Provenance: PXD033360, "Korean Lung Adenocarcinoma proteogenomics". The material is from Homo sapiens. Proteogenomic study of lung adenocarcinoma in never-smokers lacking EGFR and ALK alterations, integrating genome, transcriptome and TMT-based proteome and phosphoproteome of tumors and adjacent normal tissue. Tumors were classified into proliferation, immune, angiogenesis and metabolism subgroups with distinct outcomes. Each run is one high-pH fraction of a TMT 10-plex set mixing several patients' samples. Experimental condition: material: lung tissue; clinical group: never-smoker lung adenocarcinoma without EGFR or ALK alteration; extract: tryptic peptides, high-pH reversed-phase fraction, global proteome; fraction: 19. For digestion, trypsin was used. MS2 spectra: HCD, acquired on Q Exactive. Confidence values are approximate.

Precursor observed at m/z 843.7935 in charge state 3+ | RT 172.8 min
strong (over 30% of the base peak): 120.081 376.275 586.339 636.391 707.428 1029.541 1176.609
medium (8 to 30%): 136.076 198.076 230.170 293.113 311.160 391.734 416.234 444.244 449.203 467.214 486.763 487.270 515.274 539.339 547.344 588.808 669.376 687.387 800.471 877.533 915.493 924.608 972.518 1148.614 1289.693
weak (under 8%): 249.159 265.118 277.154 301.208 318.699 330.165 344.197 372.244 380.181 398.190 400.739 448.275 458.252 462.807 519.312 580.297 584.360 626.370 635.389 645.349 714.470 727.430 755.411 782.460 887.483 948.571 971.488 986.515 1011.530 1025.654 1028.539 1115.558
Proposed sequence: (+229.16)-ADAVTLDGGFIYEAGLAPYK(+229.16)
ID confidence: 99%
Modifications: a TMT 6/10/11-plex tag on the N-terminus and a TMT 6/10/11-plex tag on K20; Theoretical neutral mass: 2528.3568 Da; Error: +0.7 ppm; Share of listed intensity explained: 68%; Bond coverage: 17 of 19; Species: Homo sapiens; Neutral mass: 2528.359 Da; Residues the ladder does not order: Y12-E13, G15-L16
Assigned peaks: 636.39 (y3), 1029.54 (b9), 1176.61 (b10), 376.28 (y1), 120.08 (imm F), 707.43 (y4), 586.34 (b4), 230.17 (intact tag), 915.49 (b7), 136.08 (imm Y), 687.39 (b5), 539.34 (y2), 1289.69 (b11), 487.27 (b3), 293.11 (YE internal), 1148.61 (a10), 877.53 (y6), 416.23 (b2), 800.47 (b6), 669.38 (b5-H2O), 972.52 (b8), 948.57 (y7), 265.12 (YE-CO internal), 330.17 (TLD internal), 301.21 (b1), 1011.53 (b9-H2O), 249.16 (IY-CO internal), 782.46 (b6-H2O), 318.70 (y3²⁺), 277.15 (IY internal)